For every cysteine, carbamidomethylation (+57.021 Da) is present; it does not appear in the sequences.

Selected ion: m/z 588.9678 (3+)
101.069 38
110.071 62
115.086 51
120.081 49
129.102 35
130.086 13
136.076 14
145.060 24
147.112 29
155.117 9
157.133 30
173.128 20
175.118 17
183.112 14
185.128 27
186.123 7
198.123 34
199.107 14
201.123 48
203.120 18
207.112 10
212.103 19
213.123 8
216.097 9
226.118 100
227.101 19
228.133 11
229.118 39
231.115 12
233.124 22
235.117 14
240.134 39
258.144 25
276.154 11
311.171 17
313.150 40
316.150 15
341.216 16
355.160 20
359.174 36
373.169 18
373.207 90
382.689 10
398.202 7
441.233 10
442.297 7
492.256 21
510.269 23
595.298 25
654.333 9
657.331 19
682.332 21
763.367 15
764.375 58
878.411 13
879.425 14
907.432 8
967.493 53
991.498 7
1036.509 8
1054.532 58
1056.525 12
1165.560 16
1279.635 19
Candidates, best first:
  GSLDLPQSPNVFHPEK | almost certain, 99%
PTMs: none; Explained intensity: 47%; Backbone bonds with an ion: 11 of 15; Protein: Cytoplasmic filament protein A (HMPREF9195_01618, A0AA87TEN0); Observed mass: 1763.882 Da; Residues the ladder does not order: G1-S2, P6-Q7, P9-V11
Fragment matches:
y3+ 373.21
Imm-H 110.07
y9+ 1054.53
y8+ 967.49
Imm-F 120.08
PQS internal 313.15
b3-H2O+ 240.13
y1-H2O+ 129.10
y1+ 147.11
PNVFH internal 595.30
b3+ 258.14
b2+ 145.06
y4+ 510.27
y4-H2O+ 492.26
b4-H2O+ 355.16
y11+ 1279.64
y5+ 657.33
b4+ 373.17
PNV internal 311.17
y10-NH3+ 1165.56
SLD internal 316.15
y1-NH3+ 130.09
b9-NH3+ 878.41
y2+ 276.15
y9-H2O+ 1036.51
SPNV internal 398.20

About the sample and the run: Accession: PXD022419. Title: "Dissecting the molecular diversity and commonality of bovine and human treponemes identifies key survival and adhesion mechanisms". Experimental condition: material: cell pellet. Peptides were produced with trypsin as the protease. The experiment used Q Exactive as its mass spectrometer.